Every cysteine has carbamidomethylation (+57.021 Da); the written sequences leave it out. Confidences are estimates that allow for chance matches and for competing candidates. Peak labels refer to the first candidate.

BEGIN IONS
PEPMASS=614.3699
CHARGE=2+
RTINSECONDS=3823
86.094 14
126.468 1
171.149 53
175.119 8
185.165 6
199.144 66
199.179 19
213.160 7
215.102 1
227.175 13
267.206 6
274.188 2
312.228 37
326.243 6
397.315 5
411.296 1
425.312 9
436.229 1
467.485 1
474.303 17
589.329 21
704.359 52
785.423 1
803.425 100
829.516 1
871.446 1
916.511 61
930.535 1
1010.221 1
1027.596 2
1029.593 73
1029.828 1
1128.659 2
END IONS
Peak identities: 175.119 [y1]; 274.188 [y2]; 474.303 [y4]; 589.329 [y5]; 704.359 [y6]; 803.425 [y7]; 916.511 [y8]; 1029.593 [y9]; 1128.659 [y10]; 199.144 [b2]; 312.228 [b3]; 425.312 [b4]; 171.149 [a2]; 397.315 [a4]; 185.165 [int VL-CO]; 199.179 [int LL-CO]; 213.160 [int VL]; 215.102 [int VD]; 227.175 [int LL]; 326.243 [int VLL]
Rank 1: VVLLVDDSIVR, 0.99
PTMs: none
Molecular formula: C55H98N14O17
Explained intensity: 94%
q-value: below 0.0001
Protein's organism: Sordaria macrospora
Neutral mass: 1226.725 Da
Residues the ladder does not order: S8-I9

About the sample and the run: Sample species: Sordaria macrospora. Proteolysis was carried out with trypsin.